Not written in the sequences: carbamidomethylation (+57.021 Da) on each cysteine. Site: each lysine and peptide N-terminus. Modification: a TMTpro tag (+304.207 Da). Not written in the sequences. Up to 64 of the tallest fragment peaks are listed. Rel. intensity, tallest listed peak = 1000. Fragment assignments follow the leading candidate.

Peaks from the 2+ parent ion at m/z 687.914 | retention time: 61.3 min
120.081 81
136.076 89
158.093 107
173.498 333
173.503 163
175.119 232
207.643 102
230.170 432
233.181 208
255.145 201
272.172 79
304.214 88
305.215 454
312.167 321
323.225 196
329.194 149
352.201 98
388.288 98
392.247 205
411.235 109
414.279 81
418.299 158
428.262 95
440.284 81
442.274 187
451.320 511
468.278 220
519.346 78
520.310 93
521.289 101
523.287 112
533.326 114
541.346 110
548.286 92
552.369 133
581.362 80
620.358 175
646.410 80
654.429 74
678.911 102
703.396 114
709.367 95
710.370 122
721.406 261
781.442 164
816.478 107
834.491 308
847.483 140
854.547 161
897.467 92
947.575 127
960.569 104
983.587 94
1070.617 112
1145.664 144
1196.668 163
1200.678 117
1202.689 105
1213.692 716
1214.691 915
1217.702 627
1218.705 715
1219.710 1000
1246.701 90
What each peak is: 175.119: y1 +R; 272.172: y2 +P; 329.194: y3 +G; 428.262: y4 +V; 541.346: y5 +L; 654.429: y6 +L; 854.547: y8 +VT; 983.587: y9 +E; 392.247: b1 +S; 521.289: b2 +E; 620.358: b3 +V; 721.406: b4 +T; 834.491: b5 +L; 947.575: b6 +L; 158.093: y1-NH3; 255.145: y2-NH3; 312.167: y3-NH3; 411.235: y4-NH3; 703.396: b4-H2O; 816.478: b5-H2O; 678.911: precursor-H2O++; 305.215: tag ion
Proposed peptides:
* SEVTLLVGPR | 0.99
PTMs: only the fixed ones | Chemical formula: C55[13C]7H108N14[15N]2O18 | Theoretical neutral mass: 1373.8203 Da | Intensity explained: 28% | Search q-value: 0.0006 | Protein match: FERM and PDZ domain-containing protein 4 (Frmpd4, A0A8I6ALA6) | Protein's organism: Rattus norvegicus | Measured neutral mass: 1373.813 Da | Stretches of unproven order: none

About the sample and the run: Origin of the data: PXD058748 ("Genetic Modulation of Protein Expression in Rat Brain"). The biological material was derived from Rattus norvegicus. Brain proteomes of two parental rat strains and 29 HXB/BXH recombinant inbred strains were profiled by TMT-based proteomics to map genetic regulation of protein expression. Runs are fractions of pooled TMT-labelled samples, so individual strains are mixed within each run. Experimental condition: material: whole brain. Digestion protease: trypsin. Note that the data were acquired on Orbitrap Fusion with HCD fragmentation.